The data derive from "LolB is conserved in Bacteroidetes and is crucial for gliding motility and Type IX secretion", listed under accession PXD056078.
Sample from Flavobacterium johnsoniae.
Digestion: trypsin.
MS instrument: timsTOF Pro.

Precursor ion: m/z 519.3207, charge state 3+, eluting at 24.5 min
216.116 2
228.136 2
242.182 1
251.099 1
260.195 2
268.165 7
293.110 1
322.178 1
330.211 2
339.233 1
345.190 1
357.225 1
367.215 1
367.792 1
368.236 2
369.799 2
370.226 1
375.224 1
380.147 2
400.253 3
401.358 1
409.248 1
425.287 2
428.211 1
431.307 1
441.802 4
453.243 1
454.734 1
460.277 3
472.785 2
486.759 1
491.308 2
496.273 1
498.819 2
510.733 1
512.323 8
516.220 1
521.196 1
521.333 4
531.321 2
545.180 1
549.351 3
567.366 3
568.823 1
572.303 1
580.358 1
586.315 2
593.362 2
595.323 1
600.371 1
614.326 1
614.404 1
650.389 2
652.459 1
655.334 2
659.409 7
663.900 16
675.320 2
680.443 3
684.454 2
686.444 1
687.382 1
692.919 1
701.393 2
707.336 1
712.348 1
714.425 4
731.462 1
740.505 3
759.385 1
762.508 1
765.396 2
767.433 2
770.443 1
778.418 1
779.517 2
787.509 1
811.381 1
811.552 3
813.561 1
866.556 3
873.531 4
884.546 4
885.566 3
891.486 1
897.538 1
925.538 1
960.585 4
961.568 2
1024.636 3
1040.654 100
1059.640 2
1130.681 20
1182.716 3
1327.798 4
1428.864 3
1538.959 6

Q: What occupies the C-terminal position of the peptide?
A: K = lysine.

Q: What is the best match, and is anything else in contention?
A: KTPVAVSTIKAAEIK (0.99)

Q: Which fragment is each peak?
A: 260.195 -> y2, 460.277 -> y4, 531.321 -> y5, 659.409 -> y6, 330.211 -> y6²⁺, 873.531 -> y8, 960.585 -> y9, 1059.640 -> y10, 1130.681 -> y11, 663.900 -> y13²⁺, 714.425 -> y14²⁺, 897.538 -> b9, 409.248 -> b4-NH3, 767.433 -> b8-NH3, 268.165 -> int(PVA)